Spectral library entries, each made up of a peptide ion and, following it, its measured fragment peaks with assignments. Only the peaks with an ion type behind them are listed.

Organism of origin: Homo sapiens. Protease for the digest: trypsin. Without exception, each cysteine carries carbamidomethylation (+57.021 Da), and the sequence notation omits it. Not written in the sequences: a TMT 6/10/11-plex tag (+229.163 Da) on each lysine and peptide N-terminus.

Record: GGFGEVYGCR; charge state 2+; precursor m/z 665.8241
[112.087,17%] imm(R-NH3),[120.079,5%] imm(F),
[133.043,8%] imm(C(cam)),[136.076,54%] imm(Y),
[158.092,24%] y1-NH3,[175.119,54%] y1,
[187.071,7%] internal-GE,[190.065,5%] internal-GC-CO,
[218.059,15%] internal-GC,[230.170,39%] tag ion,
[287.192,7%] b1,[318.123,17%] y2-NH3,
[344.214,8%] b2,[375.145,25%] y3-NH3,
[392.172,6%] y3,[463.286,7%] a3,
[491.281,15%] b3,[538.207,27%] y4-NH3,
[548.304,21%] b4,[555.233,9%] y4,
[649.352,32%] a5,[654.301,28%] y5,
[677.345,100%] b5,[748.419,20%] a6,
[776.414,52%] b6,[840.368,7%] y7,
[939.479,15%] b7,[987.427,5%] y8,
[996.498,5%] b8
Probability correct: 99%

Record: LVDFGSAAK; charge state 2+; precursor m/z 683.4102
[230.170,100%] tag ion,[315.260,29%] a1,
[343.255,53%] b1,[376.277,35%] y1,
[442.322,20%] b2,[447.317,10%] y2,
[518.351,8%] y3,[557.349,62%] b3,
[605.380,9%] y4,[662.400,9%] y5,
[809.469,42%] y6,[848.476,6%] b6,
[919.510,6%] b7,[924.496,10%] y7,
[990.539,16%] b8,[1023.572,32%] y8
Probability correct: 99%

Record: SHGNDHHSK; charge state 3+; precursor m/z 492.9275
[110.072,100%] imm(H),[225.098,6%] internal-HS,
[230.170,26%] tag ion,[275.125,5%] internal-HH,
[317.201,7%] b1,[376.276,15%] y1,
[424.158,5%] internal-HGND,[445.296,3%] y2-H2O,
[454.263,6%] b2,[463.308,44%] y2,
[511.280,2%] b3,[582.357,2%] y3-H2O,
[600.365,14%] y3,[607.320,1%] b4-H2O,
[625.325,6%] b4,[740.351,31%] b5,
[849.415,3%] a6,[859.398,3%] b6-H2O,
[877.408,5%] b6
Probability correct: 99%